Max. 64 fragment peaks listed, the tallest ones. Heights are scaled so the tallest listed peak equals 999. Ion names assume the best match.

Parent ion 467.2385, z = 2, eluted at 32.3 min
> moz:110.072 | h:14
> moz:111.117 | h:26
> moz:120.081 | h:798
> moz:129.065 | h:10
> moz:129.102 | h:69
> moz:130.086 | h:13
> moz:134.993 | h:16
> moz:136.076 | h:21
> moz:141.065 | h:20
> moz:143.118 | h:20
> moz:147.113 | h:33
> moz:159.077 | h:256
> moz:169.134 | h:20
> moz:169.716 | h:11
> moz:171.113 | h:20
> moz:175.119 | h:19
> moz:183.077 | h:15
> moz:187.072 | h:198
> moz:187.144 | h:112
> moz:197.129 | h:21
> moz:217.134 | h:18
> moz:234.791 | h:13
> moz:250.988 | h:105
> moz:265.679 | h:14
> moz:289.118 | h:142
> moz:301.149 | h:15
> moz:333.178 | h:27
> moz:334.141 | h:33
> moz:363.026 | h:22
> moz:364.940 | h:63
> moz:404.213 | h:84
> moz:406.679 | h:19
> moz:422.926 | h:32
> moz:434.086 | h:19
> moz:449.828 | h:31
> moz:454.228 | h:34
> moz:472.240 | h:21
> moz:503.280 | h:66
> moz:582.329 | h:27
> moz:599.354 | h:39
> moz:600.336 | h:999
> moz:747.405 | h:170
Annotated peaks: 147.113 = y1; 333.178 = y3; 404.213 = y4; 503.280 = y5; 600.336 = y6; 747.405 = y7; 187.072 = b2; 334.141 = b3; 129.102 = y1-18; 130.086 = y1-17; 159.077 = a2; 129.065 = int AG; 143.118 = int VA-28; 169.134 = int PV-28; 171.113 = int VA; 197.129 = int PV; 454.228 = int PVAGQ[+0.9840]; 120.081 = immonium F
Interpretation: DAFPVAGQ[+0.9840]K, probability 99%
Modifications: deamidation on Q8
Elemental formula: C42H64N10O14
Calculated mass: 932.4603 Da
Mass error: +2.2 ppm
Intensity explained: 77%
Cleavages seen: 6 of 8
Stretches of unproven order: D1-A2, G7-Q8

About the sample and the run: Origin (species): Homo sapiens. Cleavage enzyme: trypsin. Acquired with HCD fragmentation.